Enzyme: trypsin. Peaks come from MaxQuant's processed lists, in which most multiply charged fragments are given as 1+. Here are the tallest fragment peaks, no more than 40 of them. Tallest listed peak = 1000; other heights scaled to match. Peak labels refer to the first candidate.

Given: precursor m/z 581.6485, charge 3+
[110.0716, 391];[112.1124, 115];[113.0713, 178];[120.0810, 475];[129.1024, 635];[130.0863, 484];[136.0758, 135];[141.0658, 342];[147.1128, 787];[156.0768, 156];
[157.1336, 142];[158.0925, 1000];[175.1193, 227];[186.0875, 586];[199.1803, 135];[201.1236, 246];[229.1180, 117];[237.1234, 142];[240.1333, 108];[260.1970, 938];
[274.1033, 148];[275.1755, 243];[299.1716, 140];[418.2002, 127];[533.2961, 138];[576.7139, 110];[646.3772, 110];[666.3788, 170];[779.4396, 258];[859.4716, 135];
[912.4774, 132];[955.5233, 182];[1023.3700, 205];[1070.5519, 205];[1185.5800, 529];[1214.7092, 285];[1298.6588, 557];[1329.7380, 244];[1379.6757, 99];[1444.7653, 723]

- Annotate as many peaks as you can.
  129.1024	y1-H2O
130.0863	y1-NH3
147.1128	y1
158.0925	a2
186.0875	b2
201.1236	internal-ID-CO
229.1180	internal-ID
260.1970	y2
274.1033	internal-TGD
299.1716	b3
533.2961	y5
646.3772	y6
1214.7092	y11
1329.7380	y12
1444.7653	y13

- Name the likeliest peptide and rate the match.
  1) NAIDDAIREVLTGDLK (firm)